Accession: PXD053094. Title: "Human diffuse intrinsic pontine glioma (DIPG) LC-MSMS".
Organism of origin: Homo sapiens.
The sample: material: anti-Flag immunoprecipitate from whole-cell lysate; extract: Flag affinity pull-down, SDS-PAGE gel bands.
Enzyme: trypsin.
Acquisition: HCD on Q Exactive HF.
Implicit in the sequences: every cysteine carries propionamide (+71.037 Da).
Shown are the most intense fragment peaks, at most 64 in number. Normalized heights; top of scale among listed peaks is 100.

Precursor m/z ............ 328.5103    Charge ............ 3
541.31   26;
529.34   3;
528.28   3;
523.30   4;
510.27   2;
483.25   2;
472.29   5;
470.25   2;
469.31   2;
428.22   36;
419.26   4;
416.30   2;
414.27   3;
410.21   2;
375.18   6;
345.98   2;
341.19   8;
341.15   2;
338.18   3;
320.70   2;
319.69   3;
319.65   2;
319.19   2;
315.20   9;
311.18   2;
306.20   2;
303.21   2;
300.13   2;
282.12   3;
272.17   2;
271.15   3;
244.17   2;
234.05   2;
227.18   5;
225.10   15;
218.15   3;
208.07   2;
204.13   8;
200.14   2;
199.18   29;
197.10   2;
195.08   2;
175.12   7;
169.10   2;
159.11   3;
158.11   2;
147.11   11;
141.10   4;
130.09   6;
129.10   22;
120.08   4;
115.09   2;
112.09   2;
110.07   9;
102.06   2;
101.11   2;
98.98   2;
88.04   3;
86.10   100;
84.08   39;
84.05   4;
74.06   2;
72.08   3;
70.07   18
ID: AKEPGADPAK (90%)
Calculated monoisotopic mass: 982.5084 Da | Precursor mass error: +0.7 ppm | Bonds covered: 5 of 9 | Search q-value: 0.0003 | From protein: Zinc finger protein 609 (ZNF609, O15014) | Taxon: Homo sapiens | Neutral mass: 982.509 Da | Order taken from the database: A1-K2, E3-G5, A6-D7
Assigned peaks:
  70.07 immonium P
  74.06 y1++
  84.05 immonium E-H2O
  84.08 immonium K-NH3
  88.04 immonium D
  101.11 immonium K
  102.06 immonium E
  129.10 y1-H2O
  130.09 y1-NH3
  147.11 y1
  158.11 y3++
  200.14 b2
  218.15 y2
  311.18 b3-H2O
  315.20 y3
  375.18 b8-NH3++
  483.25 b5